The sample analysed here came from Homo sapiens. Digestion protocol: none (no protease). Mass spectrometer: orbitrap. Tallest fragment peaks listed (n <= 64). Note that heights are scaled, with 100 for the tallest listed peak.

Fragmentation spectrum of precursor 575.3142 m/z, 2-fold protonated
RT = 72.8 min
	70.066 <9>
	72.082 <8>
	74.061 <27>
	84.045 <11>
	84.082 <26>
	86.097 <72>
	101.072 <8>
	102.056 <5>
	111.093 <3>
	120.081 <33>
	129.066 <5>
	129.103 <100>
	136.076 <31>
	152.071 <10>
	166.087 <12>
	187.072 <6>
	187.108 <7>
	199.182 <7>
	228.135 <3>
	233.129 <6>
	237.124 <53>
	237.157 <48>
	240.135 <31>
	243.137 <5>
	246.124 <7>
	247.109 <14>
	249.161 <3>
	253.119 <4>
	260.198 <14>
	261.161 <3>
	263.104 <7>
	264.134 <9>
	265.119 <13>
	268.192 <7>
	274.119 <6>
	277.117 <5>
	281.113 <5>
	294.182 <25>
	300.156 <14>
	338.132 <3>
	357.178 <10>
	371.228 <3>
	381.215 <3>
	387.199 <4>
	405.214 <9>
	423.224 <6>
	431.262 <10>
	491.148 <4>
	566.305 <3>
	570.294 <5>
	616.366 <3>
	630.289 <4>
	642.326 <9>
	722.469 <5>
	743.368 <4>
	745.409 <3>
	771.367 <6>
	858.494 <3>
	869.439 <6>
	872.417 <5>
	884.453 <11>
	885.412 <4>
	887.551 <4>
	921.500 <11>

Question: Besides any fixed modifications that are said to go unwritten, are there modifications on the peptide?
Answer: None.

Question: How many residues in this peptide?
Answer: A total of 9 residues.

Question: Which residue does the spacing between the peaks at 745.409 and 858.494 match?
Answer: Difference 113.085, in line with leucine or isoleucine (L/I) (residue mass 113.084).

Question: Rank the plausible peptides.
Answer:
1) QYLENLEKL: near certain, 99%

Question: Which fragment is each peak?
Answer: {"260.198": "y2+", "616.366": "y5+", "745.409": "y6+", "858.494": "y7+", "405.214": "b3+", "371.228": "y3-H2O+", "274.119": "b2-H2O+", "387.199": "b3-H2O+", "630.289": "b5-H2O+", "743.368": "b6-H2O+", "872.417": "b7-H2O+", "101.072": "a1+", "264.134": "a2+", "566.305": "parent-H2O++", "357.178": "int. LEN", "84.045": "immonium E-H2O", "84.082": "immonium K-NH3", "86.097": "immonium L/I", "102.056": "immonium E", "136.076": "immonium Y"}